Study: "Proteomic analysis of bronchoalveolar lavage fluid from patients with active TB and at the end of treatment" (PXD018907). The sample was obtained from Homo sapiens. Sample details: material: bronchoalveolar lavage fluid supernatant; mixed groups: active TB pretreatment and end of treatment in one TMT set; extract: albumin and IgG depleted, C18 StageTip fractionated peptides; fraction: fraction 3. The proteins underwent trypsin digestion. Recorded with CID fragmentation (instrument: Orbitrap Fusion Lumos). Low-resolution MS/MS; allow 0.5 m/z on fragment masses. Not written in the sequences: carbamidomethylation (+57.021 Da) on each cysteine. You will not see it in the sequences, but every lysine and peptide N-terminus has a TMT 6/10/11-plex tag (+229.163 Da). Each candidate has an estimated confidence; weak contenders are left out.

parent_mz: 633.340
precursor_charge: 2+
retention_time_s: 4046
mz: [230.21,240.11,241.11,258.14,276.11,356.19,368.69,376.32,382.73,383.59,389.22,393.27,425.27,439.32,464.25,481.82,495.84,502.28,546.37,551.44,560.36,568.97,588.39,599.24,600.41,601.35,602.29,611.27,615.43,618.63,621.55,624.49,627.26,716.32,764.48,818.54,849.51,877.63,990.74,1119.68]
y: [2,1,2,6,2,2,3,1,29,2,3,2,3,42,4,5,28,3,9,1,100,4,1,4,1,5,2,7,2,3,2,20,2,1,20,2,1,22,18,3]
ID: AYYHLLEQ
Posterior probability: 99%
Competing matches: nothing close
Elemental formula: C57[13C]4H89N12[15N]O16
Calculated mass: 1264.6655 Da
Protein match: Plastin-2 (LCP1, P13796)
Residues: 298-305
Species: Homo sapiens
Observed mass: 1264.665 Da
Order not shown by the fragments: A1-Y2
Fragment matches:
ion	m/z
y2-H2O	258.14
y2	276.11
b4^2	382.73
y3	389.22
b5^2	439.32
b2	464.25
b6^2	495.84
y4	502.28
b7^2	560.36
a3	599.24
y5-H2O	621.55
parent-H2O^2	624.49
b3	627.26
b4	764.48
b5	877.63
b6	990.74
b7	1119.68